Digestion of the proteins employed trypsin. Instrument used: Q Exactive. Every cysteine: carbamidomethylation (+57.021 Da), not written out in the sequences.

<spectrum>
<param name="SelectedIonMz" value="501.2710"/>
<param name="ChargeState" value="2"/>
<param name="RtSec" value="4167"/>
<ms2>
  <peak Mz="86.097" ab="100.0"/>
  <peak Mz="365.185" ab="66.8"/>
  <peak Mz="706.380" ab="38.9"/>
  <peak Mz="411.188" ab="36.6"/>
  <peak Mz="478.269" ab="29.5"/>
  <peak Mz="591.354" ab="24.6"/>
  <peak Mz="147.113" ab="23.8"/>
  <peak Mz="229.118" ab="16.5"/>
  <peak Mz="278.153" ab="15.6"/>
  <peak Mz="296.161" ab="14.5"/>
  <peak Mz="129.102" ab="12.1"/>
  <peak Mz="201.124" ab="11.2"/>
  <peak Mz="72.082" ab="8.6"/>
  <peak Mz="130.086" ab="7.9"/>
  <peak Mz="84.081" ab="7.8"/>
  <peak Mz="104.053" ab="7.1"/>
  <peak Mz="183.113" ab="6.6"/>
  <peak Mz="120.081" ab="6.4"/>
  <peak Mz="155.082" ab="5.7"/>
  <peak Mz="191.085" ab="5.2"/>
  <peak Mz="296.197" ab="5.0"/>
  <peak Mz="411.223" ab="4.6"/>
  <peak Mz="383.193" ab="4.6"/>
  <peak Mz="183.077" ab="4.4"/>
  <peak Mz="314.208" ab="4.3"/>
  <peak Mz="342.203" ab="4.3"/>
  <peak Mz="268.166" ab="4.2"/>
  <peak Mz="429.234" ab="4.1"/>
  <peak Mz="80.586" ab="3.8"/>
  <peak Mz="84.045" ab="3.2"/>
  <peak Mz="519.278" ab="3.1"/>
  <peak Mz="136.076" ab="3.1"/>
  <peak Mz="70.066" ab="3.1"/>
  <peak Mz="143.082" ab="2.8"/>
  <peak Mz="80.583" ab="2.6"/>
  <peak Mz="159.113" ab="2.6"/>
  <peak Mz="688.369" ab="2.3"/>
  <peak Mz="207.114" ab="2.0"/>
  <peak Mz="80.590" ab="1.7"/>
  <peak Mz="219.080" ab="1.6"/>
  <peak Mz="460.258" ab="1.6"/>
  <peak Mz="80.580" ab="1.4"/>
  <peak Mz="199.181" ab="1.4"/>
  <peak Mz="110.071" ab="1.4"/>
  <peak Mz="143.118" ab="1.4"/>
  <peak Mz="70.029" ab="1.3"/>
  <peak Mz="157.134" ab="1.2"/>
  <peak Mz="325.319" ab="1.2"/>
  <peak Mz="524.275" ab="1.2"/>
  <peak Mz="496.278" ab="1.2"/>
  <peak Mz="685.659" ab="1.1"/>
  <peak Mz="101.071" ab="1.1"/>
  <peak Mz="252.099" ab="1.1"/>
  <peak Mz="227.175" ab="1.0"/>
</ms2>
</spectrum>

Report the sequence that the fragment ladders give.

Converting the precursor at m/z 501.2710 (2+) to neutral mass gives 1000.527 Da.

y series | from C-terminus | start H2O + H+ (19.018):
y1 147.113: +128.095 = K
y2 278.153: +131.040 = M
y3 365.185: +87.032 = S
y4 478.269: +113.084 = L/I
y5 591.354: +113.085 = L/I
y6 706.380: +115.026 = D
Last y -> MH+ (whole peptide): 295.15 = a stretch of undetermined residues

Reading from the N-terminal end, the b series starts at a proton (1.007):
b(n) 183.077: +182.070 = a stretch of undetermined residues
b(n) 296.161: +113.084 = L/I
b(n) 411.188: +115.027 = D
b(n) 524.275: +113.087 = L/I

Combined: [gap 182.070]LDLLSMK. These steps give only the mass of each gap. L = Leu or Ile.

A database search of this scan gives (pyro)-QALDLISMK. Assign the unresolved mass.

182.070: (pyro)-QA, 182.069 by calculation
The whole peptide comes to 1000.526 Da, against 1000.527 measured.

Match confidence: 99%
Ion assignments:
y1	147.113
y2	278.153
y3	365.185
y4	478.269
y5	591.354
y6	706.380
b2	183.077
b3	296.161
b4	411.188
b5	524.275
y1-H2O	129.102
y1-NH3	130.086
y4-H2O	460.258
y6-H2O	688.369
a1	84.045
a2	155.082
a3	268.166
a4	383.193
a5	496.278
int IS-H2O	183.113
int SM-CO	191.085
int LI-CO	199.181
int IS	201.124
int SM	219.080
int LI	227.175
int LD	229.118
int LIS-H2O	296.197
int LIS	314.208
int LDL	342.203
int DLIS	429.234
imm. K-NH3	84.081
imm. L/I	86.097
imm. Q	101.071
imm. M	104.053